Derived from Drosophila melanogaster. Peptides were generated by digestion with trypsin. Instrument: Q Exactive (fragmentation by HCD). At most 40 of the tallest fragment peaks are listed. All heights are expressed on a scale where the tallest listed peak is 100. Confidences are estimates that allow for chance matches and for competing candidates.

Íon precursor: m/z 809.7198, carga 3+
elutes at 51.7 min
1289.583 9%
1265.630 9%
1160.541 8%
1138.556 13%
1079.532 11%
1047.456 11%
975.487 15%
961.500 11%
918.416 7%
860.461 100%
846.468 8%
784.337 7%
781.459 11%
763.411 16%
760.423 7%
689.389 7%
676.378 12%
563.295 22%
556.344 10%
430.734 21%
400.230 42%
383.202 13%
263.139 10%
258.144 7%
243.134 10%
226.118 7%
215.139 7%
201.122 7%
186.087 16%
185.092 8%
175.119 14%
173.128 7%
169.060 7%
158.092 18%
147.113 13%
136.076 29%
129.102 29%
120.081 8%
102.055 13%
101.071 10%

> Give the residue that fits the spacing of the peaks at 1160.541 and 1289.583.
Observed difference: 129.042. Matching residue: glutamate (E). Residue mass: 129.043.

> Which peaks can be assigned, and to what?
y(7) = 860.461, y(3) = 400.230, imm Y = 136.076, b(2)²⁺ = 129.102, y(4) = 563.295, y(7)²⁺ = 430.734, y(1)-NH3 = 158.092, y(6) = 763.411, y(8) = 975.487, y(1) = 175.119, imm E = 102.055, y(9) = 1138.556, y(3)-NH3 = 383.202, y(5) = 676.378, b(9) = 1047.456, imm Q = 101.071, int(EL) = 243.134, b(11) = 1289.583, b(10) = 1160.541, int(PS) = 185.092, int(KE) = 258.144, int(EL-CO) = 215.139, int(SL-CO) = 173.128, b(13)²⁺ = 784.337, b(8) = 918.416, int(PQ) = 226.118, int(SL) = 201.122

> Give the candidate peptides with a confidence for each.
{"KKESNSEDELEYDPSLYPQR": 0.90}

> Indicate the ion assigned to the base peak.
The peak at m/z 860.461 is assigned to y(7), which represents the last 7 residues (PSLYPQR), charge 1+.

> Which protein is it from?
FI06040p (CG11844-RB, B5RIY3), residues 298 to 317; number of other genes with the same peptide: 3.

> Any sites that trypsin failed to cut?
Yes: after K1 and K2 (2 in all).

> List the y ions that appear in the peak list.
y1, y3, y4, y5, y6, y7, y8 and y9.